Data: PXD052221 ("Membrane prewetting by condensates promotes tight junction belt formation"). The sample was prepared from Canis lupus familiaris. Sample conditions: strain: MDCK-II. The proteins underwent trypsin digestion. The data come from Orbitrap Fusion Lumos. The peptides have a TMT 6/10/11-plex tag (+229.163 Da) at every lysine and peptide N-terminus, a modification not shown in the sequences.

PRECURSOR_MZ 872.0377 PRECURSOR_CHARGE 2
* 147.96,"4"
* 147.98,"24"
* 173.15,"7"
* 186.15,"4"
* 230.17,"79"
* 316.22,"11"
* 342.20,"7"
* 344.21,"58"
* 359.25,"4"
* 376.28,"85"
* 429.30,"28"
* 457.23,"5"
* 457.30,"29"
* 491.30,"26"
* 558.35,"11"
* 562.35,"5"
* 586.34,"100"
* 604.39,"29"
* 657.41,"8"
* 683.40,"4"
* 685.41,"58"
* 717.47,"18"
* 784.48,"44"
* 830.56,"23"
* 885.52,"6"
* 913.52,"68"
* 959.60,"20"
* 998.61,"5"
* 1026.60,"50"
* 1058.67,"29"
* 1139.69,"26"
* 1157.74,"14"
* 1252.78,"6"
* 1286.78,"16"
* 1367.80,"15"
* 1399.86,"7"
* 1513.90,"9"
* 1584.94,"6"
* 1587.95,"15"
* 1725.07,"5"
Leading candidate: NIEVVELLLDK - firm, 99%
Molecular formula: C74[13C]8H141N15[15N]2O23
Error: +0.8 ppm
Bond coverage: 10 of 10
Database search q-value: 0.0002
Source protein: Kinase D-interacting substrate of 220 kDa (KIDINS220, A0A8C0M898)
Protein positions: 347-357
Precursor neutral mass: 1742.061 Da
Fragment annotation:
230.17,intact tag
316.22,a1
342.20,int. IEV
344.21,b1
359.25,y1-NH3
376.28,y1
429.30,a2
457.23,int. EVVE
457.30,b2
491.30,y2
558.35,a3
586.34,b3
604.39,y3
657.41,a4
685.41,b4
717.47,y4
784.48,b5
830.56,y5
885.52,a6
913.52,b6
959.60,y6
998.61,a7
1026.60,b7
1058.67,y7
1139.69,b8
1157.74,y8
1252.78,b9
1286.78,y9
1367.80,b10
1399.86,y10